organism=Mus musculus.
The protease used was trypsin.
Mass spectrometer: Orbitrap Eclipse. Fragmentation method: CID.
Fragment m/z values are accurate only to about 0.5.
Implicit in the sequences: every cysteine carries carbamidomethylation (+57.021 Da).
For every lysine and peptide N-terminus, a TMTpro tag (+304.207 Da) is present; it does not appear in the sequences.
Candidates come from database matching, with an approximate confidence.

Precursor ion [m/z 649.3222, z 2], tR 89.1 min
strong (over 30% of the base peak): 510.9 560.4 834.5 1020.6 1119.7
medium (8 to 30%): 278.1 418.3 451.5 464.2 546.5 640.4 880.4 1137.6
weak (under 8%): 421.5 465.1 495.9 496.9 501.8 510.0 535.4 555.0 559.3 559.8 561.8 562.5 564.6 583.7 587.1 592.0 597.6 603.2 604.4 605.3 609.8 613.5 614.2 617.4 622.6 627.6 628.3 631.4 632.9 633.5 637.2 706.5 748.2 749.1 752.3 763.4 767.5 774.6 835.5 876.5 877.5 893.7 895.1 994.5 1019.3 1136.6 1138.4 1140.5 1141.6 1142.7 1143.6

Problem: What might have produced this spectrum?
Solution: IQCGAWVC, almost certain

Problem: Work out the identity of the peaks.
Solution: 278.1 y2; 418.3 b1; 464.2 y3; 465.1 y3 isotope; 546.5 b2; 640.4 parent-H2O++; 752.3 y6; 834.5 b5; 835.5 b5 isotope; 880.4 y7; 1020.6 b6; 1119.7 b7

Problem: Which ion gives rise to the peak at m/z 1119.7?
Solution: m/z 1119.7 is labelled b7, which refers to the first 7 residues (IQCGAWV), charge 1+.

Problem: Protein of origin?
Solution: Beta-crystallin A1 (Cryba1, P02525), residues 146 to 153 (other genes whose proteins hold it: 1).

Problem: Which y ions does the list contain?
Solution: y2, y3, y6 and y7.

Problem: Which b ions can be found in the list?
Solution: b1, b2, b5, b6 and b7.